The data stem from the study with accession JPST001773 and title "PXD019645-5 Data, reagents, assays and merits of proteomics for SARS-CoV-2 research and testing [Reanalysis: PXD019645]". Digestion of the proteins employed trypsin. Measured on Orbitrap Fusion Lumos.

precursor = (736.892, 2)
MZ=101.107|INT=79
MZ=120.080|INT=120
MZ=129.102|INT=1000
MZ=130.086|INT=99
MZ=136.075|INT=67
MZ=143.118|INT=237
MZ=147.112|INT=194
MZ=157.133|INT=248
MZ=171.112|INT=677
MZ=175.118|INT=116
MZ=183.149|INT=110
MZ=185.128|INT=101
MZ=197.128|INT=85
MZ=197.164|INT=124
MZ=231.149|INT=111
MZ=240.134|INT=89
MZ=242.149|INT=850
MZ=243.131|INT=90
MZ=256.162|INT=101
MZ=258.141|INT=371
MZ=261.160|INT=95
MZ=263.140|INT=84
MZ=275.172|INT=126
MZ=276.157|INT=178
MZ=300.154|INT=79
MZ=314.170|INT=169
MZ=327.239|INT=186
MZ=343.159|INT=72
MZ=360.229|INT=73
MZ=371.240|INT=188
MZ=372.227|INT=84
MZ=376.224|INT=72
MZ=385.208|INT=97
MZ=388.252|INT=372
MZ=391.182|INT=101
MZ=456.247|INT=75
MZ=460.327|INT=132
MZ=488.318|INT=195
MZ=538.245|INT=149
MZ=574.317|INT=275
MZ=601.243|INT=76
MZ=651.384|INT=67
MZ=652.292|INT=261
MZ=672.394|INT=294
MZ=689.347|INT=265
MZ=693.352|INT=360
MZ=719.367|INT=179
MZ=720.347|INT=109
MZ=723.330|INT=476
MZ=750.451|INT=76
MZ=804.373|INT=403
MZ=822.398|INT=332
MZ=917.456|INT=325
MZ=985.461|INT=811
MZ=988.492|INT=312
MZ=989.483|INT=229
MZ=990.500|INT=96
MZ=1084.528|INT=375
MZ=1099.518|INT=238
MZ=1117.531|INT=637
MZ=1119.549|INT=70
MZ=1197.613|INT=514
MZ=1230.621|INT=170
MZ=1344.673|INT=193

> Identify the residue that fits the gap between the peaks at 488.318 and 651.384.
It works out to 163.066, which fits tyrosine (Y) (residue mass 163.063).

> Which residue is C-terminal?
It is lysine (K).

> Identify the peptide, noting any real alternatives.
KFLVYVANFDEK
Match confidence: very high
Also possible: none close

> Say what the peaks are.
ion	m/z
a1	101.11
imm(F)	120.08
y1-H2O	129.10
y1-NH3	130.09
imm(Y)	136.08
y1	147.11
y2-H2O	258.14
y2	276.16
int(FLV)	360.23
b3-H2O	371.24
b3-NH3	372.23
int(LVY)	376.22
y3	391.18
a4	460.33
b4	488.32
y4	538.25
b5	651.38
y5	652.29
y6	723.33
b6	750.45
y7	822.40
y8	985.46
y9	1084.53
b10	1197.61
y11	1344.67

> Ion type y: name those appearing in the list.
y1, y2, y3, y4, y5, y6, y7, y8, y9 and y11.

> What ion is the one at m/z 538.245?
The peak at m/z 538.245 is assigned to y4, which represents the last 4 residues (FDEK), charge 1+.

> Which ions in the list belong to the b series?
b4, b5, b6 and b10.